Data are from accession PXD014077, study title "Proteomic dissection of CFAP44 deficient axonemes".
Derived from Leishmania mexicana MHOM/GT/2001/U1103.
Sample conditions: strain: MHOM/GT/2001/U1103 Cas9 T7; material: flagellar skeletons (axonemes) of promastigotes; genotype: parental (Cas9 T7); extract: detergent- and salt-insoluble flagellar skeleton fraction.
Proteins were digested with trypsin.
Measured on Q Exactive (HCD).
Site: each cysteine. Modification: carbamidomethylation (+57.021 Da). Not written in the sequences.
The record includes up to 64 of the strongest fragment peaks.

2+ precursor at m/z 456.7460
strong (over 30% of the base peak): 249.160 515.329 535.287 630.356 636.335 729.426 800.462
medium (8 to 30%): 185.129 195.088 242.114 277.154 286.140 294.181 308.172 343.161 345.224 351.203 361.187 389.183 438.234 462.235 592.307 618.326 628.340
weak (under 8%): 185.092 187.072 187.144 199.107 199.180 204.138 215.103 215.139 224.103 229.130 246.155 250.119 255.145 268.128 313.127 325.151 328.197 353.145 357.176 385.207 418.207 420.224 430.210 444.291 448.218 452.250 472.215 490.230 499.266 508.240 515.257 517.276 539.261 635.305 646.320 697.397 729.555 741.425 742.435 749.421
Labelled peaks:
m/z 294.181: y2
m/z 351.203: y3
m/z 438.234: y4
m/z 535.287: y5
m/z 636.335: y6
m/z 749.421: y7
m/z 277.154: b2
m/z 420.224: y4-H2O
m/z 517.276: y5-H2O
m/z 618.326: y6-H2O
m/z 249.160: a2
m/z 224.103: PSG-H2O internal
m/z 242.114: PSG internal
m/z 268.128: TPS-H2O internal
m/z 286.140: TPS internal
m/z 343.161: TPSG internal
m/z 389.183: PSGF internal
Peptide matches: {"YITPSGFK": "99%"}
Elemental formula: C44H65N9O12 | Calculated monoisotopic mass: 911.4753 Da | Error: +2.4 ppm | Matched intensity: 47% | Source protein: 60S ribosomal protein L32 (LMXM_34_2050, E9B683) | Measured neutral mass: 911.477 Da